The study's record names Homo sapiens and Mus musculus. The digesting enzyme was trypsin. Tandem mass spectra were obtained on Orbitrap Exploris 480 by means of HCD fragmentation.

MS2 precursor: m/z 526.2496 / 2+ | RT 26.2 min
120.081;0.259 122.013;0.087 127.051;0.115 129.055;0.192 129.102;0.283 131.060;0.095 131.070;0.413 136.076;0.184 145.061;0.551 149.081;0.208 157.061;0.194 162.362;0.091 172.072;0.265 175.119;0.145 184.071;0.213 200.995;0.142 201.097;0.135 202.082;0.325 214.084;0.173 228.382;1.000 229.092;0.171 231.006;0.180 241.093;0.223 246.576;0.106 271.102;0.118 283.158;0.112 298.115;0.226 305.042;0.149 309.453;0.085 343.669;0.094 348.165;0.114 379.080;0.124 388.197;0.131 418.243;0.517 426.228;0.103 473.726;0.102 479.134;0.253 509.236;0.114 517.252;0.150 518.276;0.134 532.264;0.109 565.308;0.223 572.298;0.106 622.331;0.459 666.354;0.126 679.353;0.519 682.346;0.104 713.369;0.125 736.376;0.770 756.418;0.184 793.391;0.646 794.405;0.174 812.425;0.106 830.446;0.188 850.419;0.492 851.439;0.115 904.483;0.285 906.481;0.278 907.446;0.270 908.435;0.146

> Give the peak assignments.
y8 (736.376) | y9 (793.391) | b2 (145.061) | y7 (679.353) | y4 (418.243) | y10 (850.419) | y6 (622.331) | b3 (202.082) | y11 (907.446) | internal GGG (172.072) | immonium F (120.081) | b5-H2O (298.115) | b4-H2O (241.093) | y5 (565.308) | b3-H2O (184.071) | internal GGGG (229.092) | p-H2O(2+) (517.252) | y9-H2O(2+) (388.197) | b2-H2O (127.051) | b12(2+) (473.726)

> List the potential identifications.
SGGGGGGGFGRVS - 99%

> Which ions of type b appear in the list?
b2, b3 and b12.

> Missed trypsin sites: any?
The peptide has 1, after R11.

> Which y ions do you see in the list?
y4, y5, y6, y7, y8, y9, y10 and y11.

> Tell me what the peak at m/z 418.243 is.
m/z 418.243 is identified as y4, representing the last 4 residues (GRVS), charge 1+.